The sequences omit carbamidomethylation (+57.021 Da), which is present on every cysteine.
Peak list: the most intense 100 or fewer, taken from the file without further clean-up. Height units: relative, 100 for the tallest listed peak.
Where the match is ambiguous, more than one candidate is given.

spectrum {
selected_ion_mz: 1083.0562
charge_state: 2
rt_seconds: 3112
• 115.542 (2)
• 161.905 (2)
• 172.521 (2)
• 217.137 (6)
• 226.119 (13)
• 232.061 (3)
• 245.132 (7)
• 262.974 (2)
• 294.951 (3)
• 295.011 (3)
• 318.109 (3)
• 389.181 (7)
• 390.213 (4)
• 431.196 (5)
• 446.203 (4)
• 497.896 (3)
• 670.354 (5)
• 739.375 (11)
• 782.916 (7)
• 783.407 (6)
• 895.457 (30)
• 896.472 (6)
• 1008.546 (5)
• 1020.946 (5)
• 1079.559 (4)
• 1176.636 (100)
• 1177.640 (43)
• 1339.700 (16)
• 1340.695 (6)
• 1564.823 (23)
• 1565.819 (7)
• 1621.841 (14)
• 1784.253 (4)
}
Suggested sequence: MLLDAGPQYPAIGVTTFGASR, fairly high, 90%
Molecular formula: C97H153N25O29S; Share of listed intensity explained: 85%; Bond coverage: 9 of 20; Protein match: Zinc finger protein ZIC 1 (ZIC1, Q15915)
Annotated peaks: 1176.636 y12, 1177.640 y12 13C, 895.457 y9, 1564.823 y15, 1339.700 y13, 1621.841 y16, 226.119 internal-PQ, 739.375 y7, 1565.819 y15 13C, 782.916 y15++, 389.181 internal-PQY, 245.132 b2, 217.137 a2, 1340.695 y13 13C, 670.354 y13++, 1008.546 y10, 446.203 internal-GPQY, 390.213 y4

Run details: The sample originates from Homo sapiens. Proteolysis was carried out with trypsin. The data were collected using HCD fragmentation.